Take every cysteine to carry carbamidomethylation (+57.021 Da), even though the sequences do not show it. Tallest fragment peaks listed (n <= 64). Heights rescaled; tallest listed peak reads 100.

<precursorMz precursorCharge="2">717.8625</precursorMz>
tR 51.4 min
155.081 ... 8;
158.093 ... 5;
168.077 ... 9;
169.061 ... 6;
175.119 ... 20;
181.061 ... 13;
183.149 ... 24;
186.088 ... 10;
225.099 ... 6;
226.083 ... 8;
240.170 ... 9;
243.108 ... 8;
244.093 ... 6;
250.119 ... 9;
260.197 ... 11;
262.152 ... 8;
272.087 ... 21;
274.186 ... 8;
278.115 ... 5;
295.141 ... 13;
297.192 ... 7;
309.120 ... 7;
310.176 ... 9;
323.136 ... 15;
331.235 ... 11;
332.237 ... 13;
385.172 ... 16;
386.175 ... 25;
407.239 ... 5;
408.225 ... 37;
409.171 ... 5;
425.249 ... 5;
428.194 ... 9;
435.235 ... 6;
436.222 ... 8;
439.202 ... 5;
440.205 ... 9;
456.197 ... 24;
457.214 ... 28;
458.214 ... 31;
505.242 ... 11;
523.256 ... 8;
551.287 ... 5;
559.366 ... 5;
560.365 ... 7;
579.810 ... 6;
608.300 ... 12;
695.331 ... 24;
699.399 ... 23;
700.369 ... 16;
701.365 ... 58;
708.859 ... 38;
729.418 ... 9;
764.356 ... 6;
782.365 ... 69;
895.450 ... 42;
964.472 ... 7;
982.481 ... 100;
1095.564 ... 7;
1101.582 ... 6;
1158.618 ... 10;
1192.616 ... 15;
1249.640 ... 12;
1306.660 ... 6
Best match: QGGPISLSSGSTTSR (prob. 99%)
PTMs: none; Mass error: -0.4 ppm; Order not fixed by the main ion series: G10-T13
Fragment annotation:
175.119	y1
262.152	y2
608.300	y6
695.331	y7
782.365	y8
895.450	y9
982.481	y10
1095.564	y11
1192.616	y12
1249.640	y13
1306.660	y14
186.088	b2
243.108	b3
764.356	y8-H2O
964.472	y10-H2O
168.077	b2-H2O
169.061	b2-NH3
225.099	b3-H2O
226.083	b3-NH3
323.136	b4-NH3
435.235	b5-H2O
436.222	b5-NH3
523.256	b6-NH3
158.093	a2
708.859	precursor-H2O^2
155.081	internal GP

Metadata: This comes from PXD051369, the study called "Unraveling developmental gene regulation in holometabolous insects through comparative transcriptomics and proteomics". Sample organism: Bombyx mori. Recorded for this sample: material: whole animal; time: egg, freshly laid (white); stage: egg. The sample was digested using trypsin. Spectra were acquired by HCD fragmentation; the instrument was Orbitrap Exploris 480.